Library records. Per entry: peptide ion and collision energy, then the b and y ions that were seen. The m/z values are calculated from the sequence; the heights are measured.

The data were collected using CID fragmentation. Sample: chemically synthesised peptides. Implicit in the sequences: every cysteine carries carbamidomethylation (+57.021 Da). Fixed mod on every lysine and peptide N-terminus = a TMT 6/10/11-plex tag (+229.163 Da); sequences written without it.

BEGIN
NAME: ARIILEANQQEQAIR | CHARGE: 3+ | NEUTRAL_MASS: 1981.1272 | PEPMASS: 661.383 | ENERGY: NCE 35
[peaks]
285.6999=12 b3^2
288.2030=4 y2
301.2073=3 b1
342.2419=5 b4^2
359.2401=8 y3
398.7840=9 b5^2
457.3084=3 b2
463.3052=55 b6^2
487.2987=45 y4
493.7543=4 y8^2
498.8238=17 b7^2
529.2729=3 y9^2
555.8453=25 b8^2
570.3925=5 b3
593.7942=3 y10^2
616.3413=25 y5
619.8746=49 b9^2
650.3362=16 y11^2
683.9039=57 b10^2
744.3999=31 y6
748.4252=93 b11^2
763.4203=8 y13^2
796.5606=8 b5
812.4544=92 b12^2
841.4708=1 y14^2
847.9730=100 b13^2
872.4584=19 y7
904.5150=31 b14^2
925.6032=11 b6
986.5014=17 y8
996.6403=5 b7
1057.5385=28 y9
1110.6832=7 b8
1186.5811=7 y10
1238.7418=4 b9
1299.6652=3 y11
1366.8004=3 b10
1412.7493=3 y12
1495.8430=1 b11
END

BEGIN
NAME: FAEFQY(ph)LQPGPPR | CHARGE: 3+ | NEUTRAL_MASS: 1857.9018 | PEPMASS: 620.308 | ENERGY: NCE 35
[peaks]
262.1530=16 y5^2
272.1717=1 y2
326.1823=2 y6^2
369.2245=11 y3
377.2386=11 b1
382.7243=2 y7^2
426.2459=11 y4
448.2757=5 b2
504.2391=5 y8^2
523.2987=100 y5
568.2684=10 y9^2
577.3184=20 b3
641.8026=4 y10^2
651.3573=14 y6
706.3239=2 y11^2
724.3867=7 b4
741.8425=2 y12^2
764.4413=7 y7
852.4453=22 b5
1007.4710=4 y8
1095.4750=23 b6
1208.5591=2 b7
1336.6177=6 b8
END

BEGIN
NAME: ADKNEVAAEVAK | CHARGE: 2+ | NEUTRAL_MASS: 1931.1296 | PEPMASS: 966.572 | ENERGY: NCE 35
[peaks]
301.2073=1 b1
376.2757=14 y1
416.2343=11 b2
447.3128=16 y2
546.3813=16 y3
558.3267=2 b6^2
593.8452=5 b7^2
629.3638=6 b8^2
675.4238=8 y4
693.8851=19 b9^2
743.4193=8 b10^2
746.4610=12 y5
758.9586=100 y10^2
773.4922=5 b3
778.9379=8 b11^2
816.4720=13 y11^2
817.4981=20 y6
887.5351=31 b4
916.5665=16 y7
1016.5777=17 b5
1045.6091=6 y8
1115.6461=14 b6
1159.6520=9 y9
1186.6832=13 b7
1257.7203=10 b8
1386.7629=21 b9
1485.8313=14 b10
1516.9099=11 y10
1556.8684=12 b11
1631.9369=3 y11
END